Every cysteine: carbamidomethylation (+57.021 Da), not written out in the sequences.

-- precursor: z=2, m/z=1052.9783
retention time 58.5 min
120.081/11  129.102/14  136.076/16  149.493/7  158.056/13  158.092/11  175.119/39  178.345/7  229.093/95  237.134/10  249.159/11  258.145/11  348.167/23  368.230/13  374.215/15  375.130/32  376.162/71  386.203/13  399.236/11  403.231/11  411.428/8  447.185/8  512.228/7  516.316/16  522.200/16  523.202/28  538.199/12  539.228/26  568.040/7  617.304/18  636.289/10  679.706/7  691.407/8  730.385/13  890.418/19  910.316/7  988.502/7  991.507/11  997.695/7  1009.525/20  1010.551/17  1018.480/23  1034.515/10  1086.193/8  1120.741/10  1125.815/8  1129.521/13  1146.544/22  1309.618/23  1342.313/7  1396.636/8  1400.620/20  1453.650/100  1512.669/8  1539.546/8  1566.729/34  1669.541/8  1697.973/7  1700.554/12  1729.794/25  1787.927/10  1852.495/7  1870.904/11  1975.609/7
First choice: (carb)-NAFYIGSYQQCINEAQR [0.99]
Chemical formula: C90H133N27O30S; Explained intensity: 59%; Measured neutral mass: 2103.942 Da; Residues whose order the peaks leave open: N13-E14, A15-Q16
Explained peaks:
1453.650 y12
229.093 b2
376.162 b3
175.119 y1
1566.729 y13
539.228 b4
1729.794 y14
1309.618 y10
348.167 a3
1018.480 y8
1146.544 y9
890.418 y7
617.304 y5
136.076 imm. Y
522.200 b4-NH3
374.215 y3
730.385 y6
158.056 b1
1129.521 y9-NH3
258.145 internal IGS
120.081 imm. F
158.092 y1-NH3
1396.636 y11

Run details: Species: Homo sapiens. The digesting enzyme was trypsin. Fragmentation used: HCD.